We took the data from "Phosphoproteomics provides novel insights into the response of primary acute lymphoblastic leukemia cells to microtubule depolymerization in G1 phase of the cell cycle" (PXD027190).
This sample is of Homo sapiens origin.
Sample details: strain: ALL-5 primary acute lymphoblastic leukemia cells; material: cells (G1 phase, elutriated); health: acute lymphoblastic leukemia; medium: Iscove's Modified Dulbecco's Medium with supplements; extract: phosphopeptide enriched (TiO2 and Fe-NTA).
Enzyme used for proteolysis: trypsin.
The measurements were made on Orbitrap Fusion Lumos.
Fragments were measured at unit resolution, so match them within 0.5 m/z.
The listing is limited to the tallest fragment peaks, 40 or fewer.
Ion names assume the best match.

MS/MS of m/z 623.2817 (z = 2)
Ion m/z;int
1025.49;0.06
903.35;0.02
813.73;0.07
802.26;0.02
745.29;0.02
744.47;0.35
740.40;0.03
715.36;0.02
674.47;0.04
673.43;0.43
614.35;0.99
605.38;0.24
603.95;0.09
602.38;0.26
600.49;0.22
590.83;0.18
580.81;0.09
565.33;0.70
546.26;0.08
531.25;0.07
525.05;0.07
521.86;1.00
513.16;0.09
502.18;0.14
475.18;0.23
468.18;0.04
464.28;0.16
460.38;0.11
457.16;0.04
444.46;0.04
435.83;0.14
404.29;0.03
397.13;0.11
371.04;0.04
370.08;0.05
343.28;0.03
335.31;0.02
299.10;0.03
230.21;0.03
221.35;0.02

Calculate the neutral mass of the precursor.
1244.549 Da, calculated as (m/z − 1.00728) × 2.

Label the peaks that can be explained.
{"335.31": "y4", "343.28": "b1", "404.29": "y5-H3PO4", "444.46": "b2", "475.18": "y6-H3PO4", "502.18": "y5", "531.25": "b3", "546.26": "y7-H3PO4", "602.38": "b4", "614.35": "p-H2O 2+", "673.43": "b5", "674.47": "b5 M+1", "715.36": "y8", "744.47": "b6", "745.29": "b6 M+1", "802.26": "y9", "903.35": "y10", "1025.49": "b9"}

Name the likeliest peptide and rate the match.
1. (+229.16)-ITSAAAS(+79.97)GGDS - 99%

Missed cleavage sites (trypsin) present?
There are none.

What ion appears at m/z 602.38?
m/z 602.38 is assigned as b4, that is, the first 4 residues (ITSA), charge 1+.